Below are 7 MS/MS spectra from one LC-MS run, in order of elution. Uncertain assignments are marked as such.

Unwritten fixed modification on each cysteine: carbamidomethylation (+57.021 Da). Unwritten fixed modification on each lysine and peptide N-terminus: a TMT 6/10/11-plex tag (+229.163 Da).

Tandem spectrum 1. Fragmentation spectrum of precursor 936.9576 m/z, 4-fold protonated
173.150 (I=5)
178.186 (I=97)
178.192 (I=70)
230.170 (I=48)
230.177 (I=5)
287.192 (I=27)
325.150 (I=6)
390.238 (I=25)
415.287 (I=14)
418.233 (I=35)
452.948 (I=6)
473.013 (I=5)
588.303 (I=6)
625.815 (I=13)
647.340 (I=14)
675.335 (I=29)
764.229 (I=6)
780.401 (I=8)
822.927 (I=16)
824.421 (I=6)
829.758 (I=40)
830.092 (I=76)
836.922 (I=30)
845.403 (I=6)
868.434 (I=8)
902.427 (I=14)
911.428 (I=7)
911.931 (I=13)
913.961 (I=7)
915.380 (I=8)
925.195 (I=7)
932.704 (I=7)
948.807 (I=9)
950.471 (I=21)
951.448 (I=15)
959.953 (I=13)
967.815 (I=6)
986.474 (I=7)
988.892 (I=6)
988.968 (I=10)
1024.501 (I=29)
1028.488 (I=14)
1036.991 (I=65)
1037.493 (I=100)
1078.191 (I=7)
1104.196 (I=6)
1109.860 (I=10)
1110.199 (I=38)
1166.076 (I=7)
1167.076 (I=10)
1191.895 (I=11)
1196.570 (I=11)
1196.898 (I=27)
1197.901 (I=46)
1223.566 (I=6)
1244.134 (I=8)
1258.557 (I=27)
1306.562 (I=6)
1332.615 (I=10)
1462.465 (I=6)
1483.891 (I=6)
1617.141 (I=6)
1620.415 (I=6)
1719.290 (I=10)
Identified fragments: y8 = 780.401; y10 = 950.471; y13²⁺ = 625.815; y19²⁺ = 911.428; y20²⁺ = 959.953; y22²⁺ = 1036.991; y24²⁺ = 1244.134; y24³⁺ = 829.758; y30³⁺ = 986.474; y34³⁺ = 1109.860; b1 = 287.192; b2 = 418.233; b4 = 588.303; b5 = 675.335; b7 = 845.403; b8 = 902.427; b12 = 1258.557; b14²⁺ = 836.922; b16²⁺ = 913.961; b31³⁺ = 1078.191; y20-NH3²⁺ = 951.448; y22-NH3²⁺ = 1028.488; a2 = 390.238; a5 = 647.340; precursor-NH3⁴⁺ = 932.704; internal-P(+15.99)GGP = 325.150; tag ion = 230.170; y24³⁺ 13C = 830.092; y19²⁺ 13C = 911.931; y22²⁺ 13C = 1037.493; y34³⁺ 13C = 1110.199
Likeliest peptide: GMP(+15.99)GSP(+15.99)GGPGSDGKPGPP(+15.99)GSQGESGRP(+15.99)GPP(+15.99)GPSGPR - outside chance, 35%

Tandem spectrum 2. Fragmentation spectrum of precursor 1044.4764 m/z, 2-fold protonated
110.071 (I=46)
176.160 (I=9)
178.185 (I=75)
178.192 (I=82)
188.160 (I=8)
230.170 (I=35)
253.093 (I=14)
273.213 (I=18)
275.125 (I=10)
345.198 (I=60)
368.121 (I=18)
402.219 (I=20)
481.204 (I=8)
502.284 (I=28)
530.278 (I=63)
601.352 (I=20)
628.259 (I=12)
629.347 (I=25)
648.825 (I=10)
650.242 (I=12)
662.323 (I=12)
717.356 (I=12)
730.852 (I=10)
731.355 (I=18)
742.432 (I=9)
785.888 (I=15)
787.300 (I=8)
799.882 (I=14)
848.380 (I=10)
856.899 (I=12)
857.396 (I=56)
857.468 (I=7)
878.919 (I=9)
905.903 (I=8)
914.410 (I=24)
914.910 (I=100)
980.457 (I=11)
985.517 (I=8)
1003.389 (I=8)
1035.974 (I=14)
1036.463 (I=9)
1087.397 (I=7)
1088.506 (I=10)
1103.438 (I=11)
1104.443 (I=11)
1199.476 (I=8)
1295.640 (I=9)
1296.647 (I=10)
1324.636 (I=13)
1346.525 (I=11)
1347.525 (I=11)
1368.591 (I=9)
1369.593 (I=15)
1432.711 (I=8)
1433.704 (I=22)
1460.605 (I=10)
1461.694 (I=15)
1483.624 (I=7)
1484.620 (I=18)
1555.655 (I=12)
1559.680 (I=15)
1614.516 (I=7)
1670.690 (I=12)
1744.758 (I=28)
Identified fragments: no ion series assigned
Likeliest peptide: unassigned

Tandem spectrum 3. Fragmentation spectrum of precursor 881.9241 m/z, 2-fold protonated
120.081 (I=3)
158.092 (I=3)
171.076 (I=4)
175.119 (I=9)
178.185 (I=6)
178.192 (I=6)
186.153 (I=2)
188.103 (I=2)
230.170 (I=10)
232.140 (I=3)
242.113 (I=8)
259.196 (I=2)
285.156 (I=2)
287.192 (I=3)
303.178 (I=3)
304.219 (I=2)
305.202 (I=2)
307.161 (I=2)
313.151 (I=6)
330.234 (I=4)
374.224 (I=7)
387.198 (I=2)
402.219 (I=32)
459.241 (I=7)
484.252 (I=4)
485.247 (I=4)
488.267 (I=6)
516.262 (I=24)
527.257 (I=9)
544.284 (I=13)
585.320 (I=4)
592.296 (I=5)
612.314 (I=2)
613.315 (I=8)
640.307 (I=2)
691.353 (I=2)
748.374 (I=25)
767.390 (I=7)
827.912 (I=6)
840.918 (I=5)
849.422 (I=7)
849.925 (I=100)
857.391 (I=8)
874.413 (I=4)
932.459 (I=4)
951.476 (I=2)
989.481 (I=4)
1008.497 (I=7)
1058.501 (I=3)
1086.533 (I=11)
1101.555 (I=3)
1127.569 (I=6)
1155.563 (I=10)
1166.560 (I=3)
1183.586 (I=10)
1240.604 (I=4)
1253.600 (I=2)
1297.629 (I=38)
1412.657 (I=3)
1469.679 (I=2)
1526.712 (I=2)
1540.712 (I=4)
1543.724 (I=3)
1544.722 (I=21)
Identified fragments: y1 = 175.119; y2 = 232.140; y3 = 303.178; y6 = 544.284; y7 = 691.353; y8 = 748.374; y9 = 849.422; b1 = 287.192; b2 = 402.219; b3 = 459.241; b4 = 516.262; b5 = 613.315; b7 = 767.390; y1-NH3 = 158.092; y6-NH3 = 527.257; y10-CH4SO = 932.459; y11-CH4SO = 989.481; y12-CH4SO = 1086.533; y13-CH4SO = 1183.586; y14-CH4SO = 1240.604; y15-CH4SO = 1297.629; y16-CH4SO = 1412.657; b9-CH4SO = 951.476; b10-CH4SO = 1008.497; b11-CH4SO = 1155.563; a1 = 259.196; a2 = 374.224; a4 = 488.267; a5 = 585.320; precursor-CH4SO²⁺ = 849.925; internal-P(+15.99)GA = 242.113; internal-P(+15.99)GAA = 313.151; immonium F = 120.081; tag ion = 230.170
Likeliest peptide: GDGGPPGM(+15.99)TGFP(+15.99)GAAGR - uncertain, 55% or GDGGPP(+15.99)GMTGFP(+15.99)GAAGR - outside chance, 15%
These differ only in where the modification sits.

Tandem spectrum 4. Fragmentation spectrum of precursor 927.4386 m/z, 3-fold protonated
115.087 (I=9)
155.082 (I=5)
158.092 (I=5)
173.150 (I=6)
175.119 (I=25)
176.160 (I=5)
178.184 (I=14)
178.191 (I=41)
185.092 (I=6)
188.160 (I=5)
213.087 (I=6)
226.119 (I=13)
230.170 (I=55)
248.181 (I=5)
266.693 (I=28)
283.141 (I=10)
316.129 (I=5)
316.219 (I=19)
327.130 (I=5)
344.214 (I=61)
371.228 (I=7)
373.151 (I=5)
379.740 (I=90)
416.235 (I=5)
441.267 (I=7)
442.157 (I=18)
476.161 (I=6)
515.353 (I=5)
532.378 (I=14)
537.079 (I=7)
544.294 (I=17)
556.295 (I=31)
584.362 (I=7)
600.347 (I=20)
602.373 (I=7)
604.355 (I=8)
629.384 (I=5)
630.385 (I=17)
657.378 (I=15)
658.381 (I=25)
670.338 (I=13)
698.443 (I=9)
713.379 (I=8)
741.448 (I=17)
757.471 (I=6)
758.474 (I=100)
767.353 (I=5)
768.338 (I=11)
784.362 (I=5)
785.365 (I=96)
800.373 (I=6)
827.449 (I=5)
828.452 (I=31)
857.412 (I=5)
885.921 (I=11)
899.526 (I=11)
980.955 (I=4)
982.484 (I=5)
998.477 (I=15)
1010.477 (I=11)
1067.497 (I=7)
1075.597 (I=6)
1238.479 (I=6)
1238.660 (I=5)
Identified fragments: y1 = 175.119; y2 = 532.378; y2²⁺ = 266.693; y4 = 758.474; y4²⁺ = 379.740; y7 = 1075.597; y8 = 1238.660; y11²⁺ = 857.412; y12²⁺ = 885.921; y14²⁺ = 998.477; b1 = 344.214; b2 = 441.267; b3 = 556.295; b4 = 670.338; b5 = 785.365; b7 = 1010.477; b8 = 1067.497; y1-NH3 = 158.092; y2-NH3 = 515.353; y4-NH3 = 741.448; y4-NH3²⁺ = 371.228; y10-NH3²⁺ = 800.373; b5-H2O = 767.353; b5-NH3 = 768.338; a1 = 316.219; a7 = 982.484; internal-GP = 155.082; internal-PD-CO = 185.092; internal-PD = 213.087; internal-PQ = 226.119; internal-PQG = 283.141; internal-PW(+31.99) = 316.129; internal-PDN = 327.130; internal-GPW(+31.99) = 373.151; internal-PDND = 442.157; internal-PW(+31.99)C = 476.161; internal-PEK = 584.362; tag ion = 230.170
Likeliest peptide: NPDNDPQGPW(+31.99)CYTTDPEKR - probable, 90%

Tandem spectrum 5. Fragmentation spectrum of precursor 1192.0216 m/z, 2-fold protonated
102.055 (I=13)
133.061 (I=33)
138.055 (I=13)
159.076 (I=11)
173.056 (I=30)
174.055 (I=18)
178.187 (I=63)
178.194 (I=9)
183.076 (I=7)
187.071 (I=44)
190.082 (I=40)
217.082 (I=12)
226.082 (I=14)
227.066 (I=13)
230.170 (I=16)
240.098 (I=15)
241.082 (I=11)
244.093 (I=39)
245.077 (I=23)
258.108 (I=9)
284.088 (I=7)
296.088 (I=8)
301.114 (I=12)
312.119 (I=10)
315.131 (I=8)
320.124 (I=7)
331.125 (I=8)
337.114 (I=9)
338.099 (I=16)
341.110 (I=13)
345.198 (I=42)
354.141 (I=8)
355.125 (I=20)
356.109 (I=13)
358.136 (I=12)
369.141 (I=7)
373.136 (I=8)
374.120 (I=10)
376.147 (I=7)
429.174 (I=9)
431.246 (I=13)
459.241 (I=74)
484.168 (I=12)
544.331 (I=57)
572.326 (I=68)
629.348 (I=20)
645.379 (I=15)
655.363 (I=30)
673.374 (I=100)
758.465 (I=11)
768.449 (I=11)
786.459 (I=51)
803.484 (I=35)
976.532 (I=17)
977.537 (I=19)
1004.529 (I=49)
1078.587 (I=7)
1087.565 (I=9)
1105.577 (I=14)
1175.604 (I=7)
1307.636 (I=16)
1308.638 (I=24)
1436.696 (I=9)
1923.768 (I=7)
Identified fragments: y1 = 133.061; y2 = 190.082; y4 = 376.147; b1 = 345.198; b2 = 459.241; b3 = 572.326; b4 = 673.374; b5 = 786.459; b6 = 1004.529; b7 = 1105.577; b9 = 1307.636; y2-NH3 = 173.056; y3-H2O = 301.114; y4-H2O = 358.136; y5-H2O = 429.174; b4-H2O = 655.363; b5-H2O = 768.449; b7-H2O = 1087.565; a2 = 431.246; a3 = 544.331; a4 = 645.379; a5 = 758.465; a6 = 976.532; internal-GE-CO = 159.076; internal-GE = 187.071; internal-DE-CO = 217.082; internal-DE-H2O = 227.066; internal-EAG-H2O = 240.098; internal-DQ = 244.093; internal-DE = 245.077; internal-EAG = 258.108; internal-AGEG = 315.131; internal-W(+31.99)T = 320.124; internal-SDQ = 331.125; internal-QDE-H2O = 355.125; internal-DEE-H2O = 356.109; internal-QDE = 373.136; internal-DEE = 374.120; immonium E = 102.055; tag ion = 230.170; a6 13C = 977.537; b9 13C = 1308.638
Likeliest peptide: DNLTLW(+31.99)TSDQQDEEAGEGN - probable, 90%

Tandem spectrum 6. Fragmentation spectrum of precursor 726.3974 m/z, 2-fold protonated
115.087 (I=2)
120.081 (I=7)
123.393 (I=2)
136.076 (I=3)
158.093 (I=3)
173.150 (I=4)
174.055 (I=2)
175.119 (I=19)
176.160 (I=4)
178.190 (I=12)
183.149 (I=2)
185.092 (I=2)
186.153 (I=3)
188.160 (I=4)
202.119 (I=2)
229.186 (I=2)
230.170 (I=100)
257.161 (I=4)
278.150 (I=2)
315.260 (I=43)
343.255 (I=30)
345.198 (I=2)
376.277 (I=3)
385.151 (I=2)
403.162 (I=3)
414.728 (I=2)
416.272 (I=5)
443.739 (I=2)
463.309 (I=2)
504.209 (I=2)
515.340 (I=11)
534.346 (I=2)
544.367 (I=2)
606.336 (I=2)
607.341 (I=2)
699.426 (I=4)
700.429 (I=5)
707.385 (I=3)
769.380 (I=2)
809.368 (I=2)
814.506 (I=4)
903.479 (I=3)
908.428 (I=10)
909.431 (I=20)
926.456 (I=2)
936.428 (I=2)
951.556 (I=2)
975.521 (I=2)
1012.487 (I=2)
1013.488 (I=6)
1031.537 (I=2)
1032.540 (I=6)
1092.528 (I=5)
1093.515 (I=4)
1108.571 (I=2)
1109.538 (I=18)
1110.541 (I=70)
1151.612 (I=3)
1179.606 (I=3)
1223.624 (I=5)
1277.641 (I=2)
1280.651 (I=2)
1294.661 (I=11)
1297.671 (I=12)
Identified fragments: y1 = 175.119; y6 = 606.336; y7 = 707.385; y9 = 1012.487; y10 = 1109.538; b1 = 343.255; b6 = 903.479; b8 = 1031.537; y1-NH3 = 158.093; y2-NH3 = 257.161; y8-NH3 = 908.428; a1 = 315.260; internal-PSW(+31.99)-H2O = 385.151; internal-PSW(+31.99) = 403.162; internal-PSW(+31.99)T = 504.209; immonium F = 120.081; tag ion = 230.170
Likeliest peptide: IPSW(+31.99)TGAGFVR - probable, 90%

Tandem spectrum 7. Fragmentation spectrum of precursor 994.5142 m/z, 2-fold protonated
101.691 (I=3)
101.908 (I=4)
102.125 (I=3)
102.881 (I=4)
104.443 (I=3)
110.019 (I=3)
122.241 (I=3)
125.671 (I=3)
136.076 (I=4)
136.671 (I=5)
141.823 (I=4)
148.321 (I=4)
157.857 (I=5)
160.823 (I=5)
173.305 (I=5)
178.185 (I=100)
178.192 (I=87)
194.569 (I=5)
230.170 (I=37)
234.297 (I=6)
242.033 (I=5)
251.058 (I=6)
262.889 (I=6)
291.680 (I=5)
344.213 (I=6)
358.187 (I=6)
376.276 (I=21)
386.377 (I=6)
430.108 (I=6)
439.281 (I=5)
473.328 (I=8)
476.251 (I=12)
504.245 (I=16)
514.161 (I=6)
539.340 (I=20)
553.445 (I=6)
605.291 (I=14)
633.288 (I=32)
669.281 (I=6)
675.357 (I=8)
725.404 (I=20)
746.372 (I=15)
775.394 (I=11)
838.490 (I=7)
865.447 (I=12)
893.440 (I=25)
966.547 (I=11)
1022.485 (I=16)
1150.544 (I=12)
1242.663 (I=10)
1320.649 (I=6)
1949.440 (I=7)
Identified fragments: y1 = 376.276; y2 = 539.340; y4 = 725.404; y5 = 838.490; y6 = 966.547; y8 = 1242.663; b1 = 344.213; b2 = 504.245; b3 = 633.288; b4 = 746.372; b5 = 893.440; b6 = 1022.485; b7 = 1150.544; b9 = 1320.649; a2 = 476.251; a3 = 605.291; a5 = 865.447; immonium Y = 136.076; tag ion = 230.170
Likeliest peptide: NCELFEQLGEYK - secure, 99%

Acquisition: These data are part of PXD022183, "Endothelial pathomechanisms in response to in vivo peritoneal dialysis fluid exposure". The analysed material came from Homo sapiens. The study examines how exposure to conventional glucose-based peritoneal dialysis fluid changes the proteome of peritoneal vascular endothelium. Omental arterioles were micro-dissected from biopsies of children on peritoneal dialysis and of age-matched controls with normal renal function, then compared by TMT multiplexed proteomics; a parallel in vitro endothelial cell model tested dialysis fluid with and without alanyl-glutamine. Micro-dissected arteriolar rings lysed in urea/thiourea/CHAPS buffer, FASP tryptic digestion, TMT 10-plex labelling, pooled, high-pH reverse-phase offline fractionation, low-pH nano-LC-MS/MS with data-dependent top-15 HCD on Orbitrap. Digestion protease: trypsin. Fragment spectra were generated by HCD and measured on Q Exactive.